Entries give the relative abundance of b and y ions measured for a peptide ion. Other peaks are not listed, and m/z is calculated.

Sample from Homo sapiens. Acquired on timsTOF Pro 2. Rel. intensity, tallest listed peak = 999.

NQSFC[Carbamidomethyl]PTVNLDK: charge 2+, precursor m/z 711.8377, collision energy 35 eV
• 786.436/999 = y(7)
• 243.109/335 = b(2)
• 489.267/290 = y(4)
• 1180.567/220 = y(10)
• 330.141/205 = b(3)
• 1093.535/163 = y(9)
• 588.335/116 = y(5)
• 637.240/116 = b(5)
• 946.466/112 = y(8)
• 689.383/100 = y(6)
• 375.224/97 = y(3)
• 262.140/81 = y(2)
• 477.209/65 = b(4)
• 835.340/23 = b(7)
• 1161.536/18 = b(10)
• 934.409/16 = b(8)
• 734.293/10 = b(6)
• 1048.452/5 = b(9)

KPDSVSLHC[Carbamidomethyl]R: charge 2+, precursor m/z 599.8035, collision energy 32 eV
• 672.325/999 = y(5)
• 472.209/490 = y(3)
• 585.293/452 = y(4)
• 973.452/415 = y(8)
• 771.393/245 = y(6)

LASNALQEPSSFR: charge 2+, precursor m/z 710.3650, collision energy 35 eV
• 593.304/999 = y(5)
• 850.405/397 = y(7)
• 272.160/390 = b(3)
• 386.203/234 = b(4)
• 963.489/231 = y(8)
• 722.347/225 = y(6)
• 457.241/199 = b(5)
• 827.426/195 = b(8)
• 496.251/163 = y(4)
• 409.219/150 = y(3)
• 698.383/120 = b(7)
• 570.325/78 = b(6)
• 1034.526/78 = y(9)
• 1235.601/78 = y(11)
• 1148.569/68 = y(10)
• 1306.639/68 = y(12)

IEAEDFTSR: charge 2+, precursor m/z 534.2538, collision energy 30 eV
• 825.374/999 = y(7)
• 363.199/785 = y(3)
• 954.416/728 = y(8)
• 625.294/709 = y(5)
• 314.171/357 = b(3)
• 754.337/300 = y(6)
• 243.134/262 = b(2)
• 510.267/219 = y(4)
• 262.151/119 = y(2)
• 443.214/48 = b(4)

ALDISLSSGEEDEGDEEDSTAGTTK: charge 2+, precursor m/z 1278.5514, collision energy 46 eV
• 787.420/999 = b(8)
• 973.484/812 = b(10)
• 1454.577/479 = y(14)
• 665.346/250 = y(7)
• 700.388/250 = b(7)
• 780.373/250 = y(8)
• 406.230/208 = y(4)
• 613.356/208 = b(6)
• 1102.526/208 = b(11)
• 1346.596/208 = b(13)

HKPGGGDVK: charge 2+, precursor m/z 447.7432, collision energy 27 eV
• 629.325/999 = y(7)
• 266.161/500 = b(2)
• 246.181/238 = y(2)
• 532.273/152 = y(6)
• 475.251/146 = y(5)
• 649.305/142 = b(7)
• 748.374/139 = b(8)
• 361.208/136 = y(3)
• 757.420/122 = y(8)
• 534.278/116 = b(6)
• 418.230/33 = y(4)